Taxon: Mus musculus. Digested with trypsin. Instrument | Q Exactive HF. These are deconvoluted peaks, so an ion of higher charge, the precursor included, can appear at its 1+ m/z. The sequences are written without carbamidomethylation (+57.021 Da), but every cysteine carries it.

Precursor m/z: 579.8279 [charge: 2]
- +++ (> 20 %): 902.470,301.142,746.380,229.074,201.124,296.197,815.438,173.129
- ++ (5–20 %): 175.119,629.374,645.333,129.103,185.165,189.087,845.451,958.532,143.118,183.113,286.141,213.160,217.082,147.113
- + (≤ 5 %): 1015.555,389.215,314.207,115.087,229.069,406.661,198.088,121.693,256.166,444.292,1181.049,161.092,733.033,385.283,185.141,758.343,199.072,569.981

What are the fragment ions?
y1 +K at 147.113, y4 +GQG at 389.215, y7 +GQA at 645.333, y8 +T at 746.380, y9 +V at 845.451, y10 +L at 958.532, b2 +LS at 201.124, b3 +L at 314.207, y1-H2O at 129.103, b2-H2O at 183.113, b3-H2O at 296.197, a2 at 173.129

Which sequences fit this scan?
LSLVTGQAGQGK
How sure: very high, 99%
Alternatives: nothing close

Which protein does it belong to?
Telomerase protein component 1 (Tep1, P97499), residues 1172 to 1183.

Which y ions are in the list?
y1, y4, y7, y8, y9 and y10.

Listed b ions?
b2 and b3.

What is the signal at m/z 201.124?
You are looking at b2 at m/z 201.124, which corresponds to the first 2 residues (LS), charge 1+.